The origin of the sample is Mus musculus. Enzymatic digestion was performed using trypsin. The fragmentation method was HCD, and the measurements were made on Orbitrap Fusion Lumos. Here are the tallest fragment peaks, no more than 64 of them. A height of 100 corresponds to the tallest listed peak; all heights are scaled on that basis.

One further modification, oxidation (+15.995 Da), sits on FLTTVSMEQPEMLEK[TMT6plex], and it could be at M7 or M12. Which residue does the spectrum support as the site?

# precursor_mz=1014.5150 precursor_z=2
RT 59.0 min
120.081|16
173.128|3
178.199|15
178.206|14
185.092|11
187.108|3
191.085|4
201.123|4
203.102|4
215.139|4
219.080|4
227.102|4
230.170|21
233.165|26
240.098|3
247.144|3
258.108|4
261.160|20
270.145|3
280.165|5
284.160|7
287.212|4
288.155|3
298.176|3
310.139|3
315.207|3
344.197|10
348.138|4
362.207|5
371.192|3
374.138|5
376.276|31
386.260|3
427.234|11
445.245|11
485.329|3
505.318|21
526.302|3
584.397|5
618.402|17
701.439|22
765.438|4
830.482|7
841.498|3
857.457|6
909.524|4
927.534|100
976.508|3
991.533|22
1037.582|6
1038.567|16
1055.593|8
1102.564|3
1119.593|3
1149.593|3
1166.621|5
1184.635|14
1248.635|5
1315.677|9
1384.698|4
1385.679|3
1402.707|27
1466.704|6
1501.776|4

The modification is on M12: FLTTVSMEQPEM[Oxidation]LEK[TMT6plex]. M12, not M7, is consistent with y4 at 765.438, y6 at 991.533 and y8 at 1248.635.

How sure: almost certain, 99%
Fragment matches: y6-CH4SO = 927.534 | y1 = 376.276 | y10-CH4SO = 1402.707 | a2 = 233.165 | y6 = 991.533 | y4-CH4SO = 701.439 | y2 = 505.318 | cleaved tag = 230.170 | b2 = 261.160 | y3 = 618.402 | Imm-F = 120.081 | y8-CH4SO = 1184.635 | b4-H2O = 445.245 | b3-H2O = 344.197 | y9-CH4SO = 1315.677 | y7-CH4SO = 1055.593 | y5-CH4SO = 830.482 | y10 = 1466.704 | internal PEM[Oxidation] = 374.138 | y8 = 1248.635 | b3 = 362.207 | y4 = 765.438 | y11-CH4SO = 1501.776 | y7 = 1119.593 | internal TVS-H2O = 270.145 | y7-NH3 = 1102.564 | internal TVS = 288.155